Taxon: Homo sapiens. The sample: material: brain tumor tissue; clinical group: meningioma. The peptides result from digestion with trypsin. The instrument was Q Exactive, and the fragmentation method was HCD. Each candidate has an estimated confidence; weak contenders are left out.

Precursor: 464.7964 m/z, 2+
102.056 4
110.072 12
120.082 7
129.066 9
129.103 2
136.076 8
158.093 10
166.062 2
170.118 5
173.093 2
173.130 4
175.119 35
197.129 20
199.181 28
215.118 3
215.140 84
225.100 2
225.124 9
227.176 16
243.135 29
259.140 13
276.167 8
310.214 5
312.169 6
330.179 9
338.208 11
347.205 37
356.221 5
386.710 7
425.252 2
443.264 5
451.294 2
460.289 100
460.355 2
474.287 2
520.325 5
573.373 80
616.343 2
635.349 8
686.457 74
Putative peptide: EIIILATR
Match confidence: very strong, 99%
Modifications: none; Elemental formula: C42H77N11O12; Monoisotopic mass: 927.5753 Da; Intensity explained: 83%; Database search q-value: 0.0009; Organism: Homo sapiens; Measured neutral mass: 927.578 Da
Assigned peaks: y1 +R (175.119), y2 +T (276.167), y3 +A (347.205), y4 +L (460.289), y5 +I (573.373), y6 +I (686.457), b2 +EI (243.135), b3 +I (356.221), y1-NH3 (158.093), y2-NH3 (259.140), y3-NH3 (330.179), y4-NH3 (443.264), b2-H2O (225.124), b3-H2O (338.208), b4-H2O (451.294), a1 (102.056), a2 (215.140), int AT (173.093), int II-CO (199.181), int II (227.176)